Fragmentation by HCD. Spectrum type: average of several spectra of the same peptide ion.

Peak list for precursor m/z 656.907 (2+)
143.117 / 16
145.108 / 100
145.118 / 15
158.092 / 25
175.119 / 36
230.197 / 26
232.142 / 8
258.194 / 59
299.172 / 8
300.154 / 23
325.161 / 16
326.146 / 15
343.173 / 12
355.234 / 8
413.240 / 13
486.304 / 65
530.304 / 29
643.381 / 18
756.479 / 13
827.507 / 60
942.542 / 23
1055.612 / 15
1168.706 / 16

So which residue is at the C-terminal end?
R, arginine.

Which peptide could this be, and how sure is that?
[+144.1021]-LIDALIGIQGR (very high, 99%)

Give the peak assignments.
- y1 +R, 175.119
- y2 +G, 232.142
- y5 +GIQ, 530.304
- y6 +I, 643.381
- y7 +L, 756.479
- y8 +A, 827.507
- y9 +D, 942.542
- y10 +I, 1055.612
- b1 +[+144.1021]-L, 258.194
- b3 +ID, 486.304
- y1-17, 158.092
- y3-17, 343.173
- a1, 230.197
- internal-GIQ, 299.172
- internal-IDA, 300.154
- internal-ALIG, 355.234
- internal-IDAL, 413.240
- whole tag, 145.108

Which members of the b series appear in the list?
b1 and b3.

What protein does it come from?
Probable plastid-lipid-associated protein 12, chloroplastic (PAP12, Q8LAP6), residues 78 to 88.

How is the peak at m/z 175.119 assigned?
The peak at m/z 175.119 is y1: the last residue (R), charge 1+.

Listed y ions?
y1, y2, y5, y6, y7, y8, y9 and y10.